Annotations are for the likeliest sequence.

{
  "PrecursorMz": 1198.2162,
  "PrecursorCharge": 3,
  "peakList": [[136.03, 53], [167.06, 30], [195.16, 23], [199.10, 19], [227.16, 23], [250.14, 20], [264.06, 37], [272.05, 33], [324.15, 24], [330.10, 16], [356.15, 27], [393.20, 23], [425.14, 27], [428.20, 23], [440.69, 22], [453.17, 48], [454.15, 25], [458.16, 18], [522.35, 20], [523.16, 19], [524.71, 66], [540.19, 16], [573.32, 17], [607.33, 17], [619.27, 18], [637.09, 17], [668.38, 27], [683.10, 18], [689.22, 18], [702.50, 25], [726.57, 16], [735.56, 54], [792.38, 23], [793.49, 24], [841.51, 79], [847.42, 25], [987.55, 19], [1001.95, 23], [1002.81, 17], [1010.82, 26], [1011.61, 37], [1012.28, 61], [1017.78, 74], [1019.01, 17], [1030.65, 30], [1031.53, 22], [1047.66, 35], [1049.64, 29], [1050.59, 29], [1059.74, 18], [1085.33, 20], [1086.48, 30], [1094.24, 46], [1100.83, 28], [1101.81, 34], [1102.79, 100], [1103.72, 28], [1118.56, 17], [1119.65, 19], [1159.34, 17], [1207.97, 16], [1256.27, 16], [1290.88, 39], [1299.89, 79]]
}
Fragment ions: no ion series assigned
Suggested sequence: not identified

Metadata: The biological material was derived from Mus musculus. The instrument in this experiment was Orbitrap Fusion Lumos. Fragments were measured at unit resolution, so match them within 0.5 m/z.